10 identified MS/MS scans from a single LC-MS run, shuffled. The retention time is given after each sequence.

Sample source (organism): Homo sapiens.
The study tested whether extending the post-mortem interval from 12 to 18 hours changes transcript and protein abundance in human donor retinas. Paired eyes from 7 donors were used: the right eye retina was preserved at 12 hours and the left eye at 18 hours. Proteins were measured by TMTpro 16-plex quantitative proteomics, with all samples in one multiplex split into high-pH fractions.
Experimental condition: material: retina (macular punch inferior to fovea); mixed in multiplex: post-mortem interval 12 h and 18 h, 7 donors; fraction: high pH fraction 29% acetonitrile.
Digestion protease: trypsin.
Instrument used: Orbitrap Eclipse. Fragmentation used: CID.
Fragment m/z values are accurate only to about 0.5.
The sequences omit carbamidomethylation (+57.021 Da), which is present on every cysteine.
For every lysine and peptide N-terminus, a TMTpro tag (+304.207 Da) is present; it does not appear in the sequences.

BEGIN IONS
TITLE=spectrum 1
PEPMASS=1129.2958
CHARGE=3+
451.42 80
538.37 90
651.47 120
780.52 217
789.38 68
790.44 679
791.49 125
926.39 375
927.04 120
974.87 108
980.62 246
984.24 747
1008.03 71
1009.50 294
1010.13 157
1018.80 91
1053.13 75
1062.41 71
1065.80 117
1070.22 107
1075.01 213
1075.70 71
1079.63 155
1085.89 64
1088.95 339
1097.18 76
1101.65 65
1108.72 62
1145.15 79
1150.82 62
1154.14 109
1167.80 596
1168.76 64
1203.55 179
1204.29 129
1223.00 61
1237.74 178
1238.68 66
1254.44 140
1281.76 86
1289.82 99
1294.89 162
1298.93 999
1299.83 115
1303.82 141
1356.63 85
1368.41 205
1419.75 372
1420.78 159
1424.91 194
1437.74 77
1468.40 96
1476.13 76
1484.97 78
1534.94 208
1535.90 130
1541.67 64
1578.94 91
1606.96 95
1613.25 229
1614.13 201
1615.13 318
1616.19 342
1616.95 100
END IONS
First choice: IQEDPSLCGDKPSISAVTVELSK
Confidence in the match: confident, 99%
Peak assignments:
451.42 y1
538.37 y2
651.47 y3
780.52 y4
980.62 y6
1079.63 y7
1150.82 y8
1237.74 y9
1437.74 y11
1534.94 y12
984.24 y13²⁺
1070.22 y15²⁺
1298.93 y19²⁺
1356.63 y20²⁺
1484.97 y22²⁺
790.44 b4
1419.75 b10
926.39 b11²⁺
1018.80 b13²⁺
1075.01 b14²⁺
1154.14 b16²⁺
1203.55 b17²⁺
1254.44 b18²⁺
1303.82 b19²⁺
1368.41 b20²⁺
1424.91 b21²⁺
1468.40 b22²⁺
1289.82 y19-H2O²⁺
1145.15 b16-H2O²⁺
1294.89 b19-H2O²⁺
791.49 b4 isotope
1238.68 y9 isotope
1535.90 y12 isotope
Recorded at 74.9 min

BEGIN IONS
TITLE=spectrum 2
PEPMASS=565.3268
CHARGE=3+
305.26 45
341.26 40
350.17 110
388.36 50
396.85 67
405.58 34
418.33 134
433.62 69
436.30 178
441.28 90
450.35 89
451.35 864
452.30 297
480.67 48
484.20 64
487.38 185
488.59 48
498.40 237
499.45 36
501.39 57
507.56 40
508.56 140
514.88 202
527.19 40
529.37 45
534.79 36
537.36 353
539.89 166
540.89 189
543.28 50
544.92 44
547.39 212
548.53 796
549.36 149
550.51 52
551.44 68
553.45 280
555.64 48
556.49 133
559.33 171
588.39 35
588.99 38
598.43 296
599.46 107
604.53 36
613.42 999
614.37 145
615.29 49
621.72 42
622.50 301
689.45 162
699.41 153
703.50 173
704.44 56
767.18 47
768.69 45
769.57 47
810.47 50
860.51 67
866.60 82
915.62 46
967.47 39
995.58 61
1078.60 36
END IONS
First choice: GLIDYETFK
Confidence in the match: confident, 99%
Peak assignments:
451.35 y1
598.43 y2
699.41 y3
350.17 y3²⁺
588.39 b3
703.50 b4
866.60 b5
995.58 b6
498.40 b6²⁺
548.53 b7²⁺
622.50 b8²⁺
487.38 y5-H2O²⁺
1078.60 b7-H2O
539.89 b7-H2O²⁺
613.42 b8-H2O²⁺
559.33 precursor-H2O³⁺
452.30 y1 isotope
599.46 y2 isotope
704.44 b4 isotope
Recorded at 70.7 min

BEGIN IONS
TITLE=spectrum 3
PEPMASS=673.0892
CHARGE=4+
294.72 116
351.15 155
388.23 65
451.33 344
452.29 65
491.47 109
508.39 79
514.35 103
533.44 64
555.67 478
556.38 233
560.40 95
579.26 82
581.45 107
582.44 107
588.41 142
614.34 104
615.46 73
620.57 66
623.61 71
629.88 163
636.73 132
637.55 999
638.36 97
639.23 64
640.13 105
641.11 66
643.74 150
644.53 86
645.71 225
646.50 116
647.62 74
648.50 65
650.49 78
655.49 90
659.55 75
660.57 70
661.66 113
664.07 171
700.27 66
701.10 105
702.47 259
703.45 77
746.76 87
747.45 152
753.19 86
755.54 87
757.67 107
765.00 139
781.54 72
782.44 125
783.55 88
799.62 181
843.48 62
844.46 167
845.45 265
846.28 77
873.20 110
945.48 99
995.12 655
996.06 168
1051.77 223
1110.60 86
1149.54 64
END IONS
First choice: DFTNYFGHLEGCGADLHK
Confidence in the match: confident, 99%
Peak assignments:
451.33 y1
588.41 y2
294.72 y2²⁺
581.45 y8²⁺
645.71 y9²⁺
702.47 y10²⁺
799.62 y12²⁺
533.44 y12³⁺
873.20 y13²⁺
757.67 y17³⁺
782.44 b4
945.48 b5
1149.54 b7
643.74 b8²⁺
700.27 b9²⁺
765.00 b10²⁺
995.12 b15²⁺
1051.77 b16²⁺
650.49 b3-H2O
452.29 y1 isotope
Recorded at 68.3 min

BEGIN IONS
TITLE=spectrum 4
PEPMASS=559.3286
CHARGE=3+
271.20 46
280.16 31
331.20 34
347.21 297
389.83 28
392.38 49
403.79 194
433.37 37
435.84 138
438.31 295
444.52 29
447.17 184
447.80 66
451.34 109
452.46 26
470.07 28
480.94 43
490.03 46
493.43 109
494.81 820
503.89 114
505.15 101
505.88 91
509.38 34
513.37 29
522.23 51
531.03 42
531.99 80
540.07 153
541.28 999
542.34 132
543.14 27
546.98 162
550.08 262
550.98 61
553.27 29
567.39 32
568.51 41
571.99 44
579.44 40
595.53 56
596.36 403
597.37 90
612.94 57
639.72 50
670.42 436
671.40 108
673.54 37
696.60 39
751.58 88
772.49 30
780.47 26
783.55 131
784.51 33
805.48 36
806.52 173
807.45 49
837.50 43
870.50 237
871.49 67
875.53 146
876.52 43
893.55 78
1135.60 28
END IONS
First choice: GAYPLSIEPIGVR
Confidence in the match: confident, 99%
Peak assignments:
331.20 y3
541.28 y5
271.20 y5²⁺
670.42 y6
783.55 y7
392.38 y7²⁺
870.50 y8
435.84 y8²⁺
433.37 b2
596.36 b3
347.21 b4²⁺
806.52 b5
403.79 b5²⁺
893.55 b6
447.17 b6²⁺
503.89 b7²⁺
1135.60 b8
673.54 b10²⁺
751.58 b12²⁺
531.99 y10-H2O²⁺
875.53 b6-H2O
438.31 b6-H2O²⁺
494.81 b7-H2O²⁺
542.34 y5 isotope
597.37 b3 isotope
671.40 y6 isotope
784.51 y7 isotope
807.45 b5 isotope
871.49 y8 isotope
876.52 b6-H2O isotope
Recorded at 69.0 min

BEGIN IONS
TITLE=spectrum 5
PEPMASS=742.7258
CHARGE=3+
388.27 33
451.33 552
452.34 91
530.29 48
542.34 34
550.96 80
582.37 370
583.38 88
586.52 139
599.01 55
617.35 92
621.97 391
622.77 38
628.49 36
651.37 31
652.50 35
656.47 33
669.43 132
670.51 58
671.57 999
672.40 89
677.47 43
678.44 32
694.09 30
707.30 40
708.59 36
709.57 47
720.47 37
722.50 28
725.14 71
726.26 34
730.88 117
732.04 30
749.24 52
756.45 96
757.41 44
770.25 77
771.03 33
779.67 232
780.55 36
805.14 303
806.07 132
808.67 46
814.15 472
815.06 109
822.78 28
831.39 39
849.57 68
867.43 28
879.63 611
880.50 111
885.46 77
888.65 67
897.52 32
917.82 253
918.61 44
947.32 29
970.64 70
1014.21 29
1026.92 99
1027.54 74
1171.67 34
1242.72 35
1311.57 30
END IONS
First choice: DFQEYLAAVESSMK
Confidence in the match: confident, 99%
Peak assignments:
451.33 y1
582.37 y2
669.43 y3
756.45 y4
885.46 y5
550.96 b6²⁺
1171.67 b7
586.52 b7²⁺
1242.72 b8
621.97 b8²⁺
671.57 b9²⁺
779.67 b11²⁺
651.37 y3-H2O
867.43 y5-H2O
814.15 b12-H2O²⁺
879.63 b13-H2O²⁺
452.34 y1 isotope
583.38 y2 isotope
670.51 y3 isotope
Recorded at 98.8 min

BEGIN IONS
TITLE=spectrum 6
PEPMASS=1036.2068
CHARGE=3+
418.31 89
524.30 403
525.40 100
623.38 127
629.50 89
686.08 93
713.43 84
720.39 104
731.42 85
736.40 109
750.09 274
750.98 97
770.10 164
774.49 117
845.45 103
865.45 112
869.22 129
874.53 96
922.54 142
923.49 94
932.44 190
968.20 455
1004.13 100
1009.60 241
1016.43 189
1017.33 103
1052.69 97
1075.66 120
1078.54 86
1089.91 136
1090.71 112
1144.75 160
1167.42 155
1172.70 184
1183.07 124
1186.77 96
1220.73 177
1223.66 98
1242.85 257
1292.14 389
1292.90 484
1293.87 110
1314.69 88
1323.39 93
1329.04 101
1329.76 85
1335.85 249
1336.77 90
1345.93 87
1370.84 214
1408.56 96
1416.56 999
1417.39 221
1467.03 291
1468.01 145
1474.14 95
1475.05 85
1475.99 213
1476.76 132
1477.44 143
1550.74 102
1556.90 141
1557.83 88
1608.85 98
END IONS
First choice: INQANSPDLLSVSQYYSGELVSYVR
Confidence in the match: confident, 99%
Peak assignments:
524.30 y4
623.38 y5
736.40 y6
865.45 y7
922.54 y8
1009.60 y9
1172.70 y10
1550.74 y13
869.22 y15²⁺
418.31 b1
731.42 b4
845.45 b5
932.44 b6
1144.75 b8
1370.84 b10
1556.90 b12
968.20 b15²⁺
1242.85 b20²⁺
1292.14 b21²⁺
1467.03 b24²⁺
713.43 b4-H2O
770.10 b12-H2O²⁺
1335.85 b22²⁺ or y11
525.40 y4 isotope
923.49 y8 isotope
1557.83 b12 isotope
Recorded at 97.3 min

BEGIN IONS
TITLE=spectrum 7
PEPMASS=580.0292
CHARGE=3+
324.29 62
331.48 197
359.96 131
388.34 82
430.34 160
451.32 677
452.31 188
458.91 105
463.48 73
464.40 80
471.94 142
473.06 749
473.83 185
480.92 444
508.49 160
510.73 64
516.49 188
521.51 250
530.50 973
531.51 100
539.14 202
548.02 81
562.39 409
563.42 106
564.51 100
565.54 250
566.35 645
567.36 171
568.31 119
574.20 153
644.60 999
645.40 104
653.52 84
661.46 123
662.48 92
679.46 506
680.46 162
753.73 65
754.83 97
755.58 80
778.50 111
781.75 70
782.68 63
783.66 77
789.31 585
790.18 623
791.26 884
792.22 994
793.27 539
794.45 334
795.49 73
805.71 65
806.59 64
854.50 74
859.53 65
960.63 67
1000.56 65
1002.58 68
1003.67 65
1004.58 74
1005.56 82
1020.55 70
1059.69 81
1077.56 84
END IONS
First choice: RGELVTVLDK
Confidence in the match: confident, 99%
Peak assignments:
451.32 y1
566.35 y2
679.46 y3
778.50 y4
324.29 b3²⁺
859.53 b5
430.34 b5²⁺
960.63 b6
480.92 b6²⁺
1059.69 b7
530.50 b7²⁺
644.60 b9²⁺
661.46 y3-H2O
471.94 b6-H2O²⁺
521.51 b7-H2O²⁺
574.20 precursor-H2O³⁺
452.31 y1 isotope
567.36 y2 isotope
680.46 y3 isotope
Recorded at 54.6 min

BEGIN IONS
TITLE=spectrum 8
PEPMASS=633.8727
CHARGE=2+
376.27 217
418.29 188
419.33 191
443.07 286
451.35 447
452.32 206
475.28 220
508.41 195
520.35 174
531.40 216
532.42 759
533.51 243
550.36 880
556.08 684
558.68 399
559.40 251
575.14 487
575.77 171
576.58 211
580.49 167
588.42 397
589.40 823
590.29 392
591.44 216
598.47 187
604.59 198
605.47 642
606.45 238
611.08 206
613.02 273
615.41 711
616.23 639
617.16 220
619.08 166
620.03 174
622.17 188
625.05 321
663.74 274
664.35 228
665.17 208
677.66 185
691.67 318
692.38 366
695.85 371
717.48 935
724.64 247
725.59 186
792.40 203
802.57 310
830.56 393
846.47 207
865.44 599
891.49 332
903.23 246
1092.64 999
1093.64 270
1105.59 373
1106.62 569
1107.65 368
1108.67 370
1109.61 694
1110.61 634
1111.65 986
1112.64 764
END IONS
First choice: AVLELFDR
Confidence in the match: confident, 98%
Peak assignments:
550.36 y4
792.40 y6
891.49 y7
376.27 b1
475.28 b2
588.42 b3
717.48 b4
830.56 b5
1092.64 b7
625.05 precursor-H2O²⁺
1093.64 b7 isotope
Recorded at 76.9 min

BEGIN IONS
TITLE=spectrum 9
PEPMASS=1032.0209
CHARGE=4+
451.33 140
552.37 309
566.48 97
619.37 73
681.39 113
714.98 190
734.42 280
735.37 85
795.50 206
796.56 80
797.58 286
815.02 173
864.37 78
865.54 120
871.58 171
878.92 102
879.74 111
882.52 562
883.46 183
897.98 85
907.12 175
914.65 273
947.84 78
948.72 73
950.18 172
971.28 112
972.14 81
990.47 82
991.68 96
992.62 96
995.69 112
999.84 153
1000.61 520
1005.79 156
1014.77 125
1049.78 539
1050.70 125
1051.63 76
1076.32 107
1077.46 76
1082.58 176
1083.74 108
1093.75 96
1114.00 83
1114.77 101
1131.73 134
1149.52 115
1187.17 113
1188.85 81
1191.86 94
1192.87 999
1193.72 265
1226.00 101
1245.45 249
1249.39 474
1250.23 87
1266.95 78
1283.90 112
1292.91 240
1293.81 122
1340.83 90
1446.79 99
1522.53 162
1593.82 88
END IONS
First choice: SNLDPSNVDSLFYAAQASQALSGCEISISNETK
Confidence in the match: confident, 99%
Peak assignments:
451.33 y1
552.37 y2
681.39 y3
795.50 y4
882.52 y5
995.69 y6
1082.58 y7
815.02 y12²⁺
871.58 y13²⁺
907.12 y14²⁺
1014.77 y16²⁺
1114.00 y18²⁺
1149.52 y19²⁺
1266.95 y21²⁺
619.37 b3
734.42 b4
1131.73 b8
1446.79 b11
1593.82 b12
1049.78 b17²⁺
1192.87 b20²⁺
1249.39 b21²⁺
1292.91 b22²⁺
1522.53 b26²⁺
864.37 y5-H2O
1283.90 b22-H2O²⁺
735.37 b4 isotope
796.56 y4 isotope
883.46 y5 isotope
1083.74 y7 isotope
Recorded at 96.4 min

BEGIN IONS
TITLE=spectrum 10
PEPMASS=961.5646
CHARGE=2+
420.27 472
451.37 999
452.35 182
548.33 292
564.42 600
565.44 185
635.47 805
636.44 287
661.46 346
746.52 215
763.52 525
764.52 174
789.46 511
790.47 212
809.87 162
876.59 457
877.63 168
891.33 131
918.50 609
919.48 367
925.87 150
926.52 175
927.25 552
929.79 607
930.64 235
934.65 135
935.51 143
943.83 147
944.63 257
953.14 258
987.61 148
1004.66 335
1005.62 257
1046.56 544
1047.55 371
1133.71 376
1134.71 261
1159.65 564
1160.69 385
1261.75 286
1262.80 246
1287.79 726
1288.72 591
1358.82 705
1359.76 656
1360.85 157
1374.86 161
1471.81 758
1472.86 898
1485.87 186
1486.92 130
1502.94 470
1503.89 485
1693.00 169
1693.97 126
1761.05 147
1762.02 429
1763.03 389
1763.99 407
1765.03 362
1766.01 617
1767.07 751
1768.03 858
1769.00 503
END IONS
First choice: DQLQEQLQALK
Confidence in the match: confident, 99%
Peak assignments:
451.37 y1
564.42 y2
635.47 y3
763.52 y4
876.59 y5
1004.66 y6
1133.71 y7
1261.75 y8
1374.86 y9
1502.94 y10
420.27 b1
548.33 b2
661.46 b3
789.46 b4
918.50 b5
1046.56 b6
1159.65 b7
1287.79 b8
1358.82 b9
1471.81 b10
746.52 y4-NH3
987.61 y6-NH3
1485.87 y10-NH3
452.35 y1 isotope
565.44 y2 isotope
636.44 y3 isotope
764.52 y4 isotope
790.47 b4 isotope
877.63 y5 isotope
919.48 b5 isotope
1005.62 y6 isotope
1047.55 b6 isotope
1134.71 y7 isotope
1160.69 b7 isotope
1262.80 y8 isotope
1288.72 b8 isotope
1359.76 b9 isotope
1486.92 y10-NH3 isotope
1503.89 y10 isotope
Recorded at 67.8 min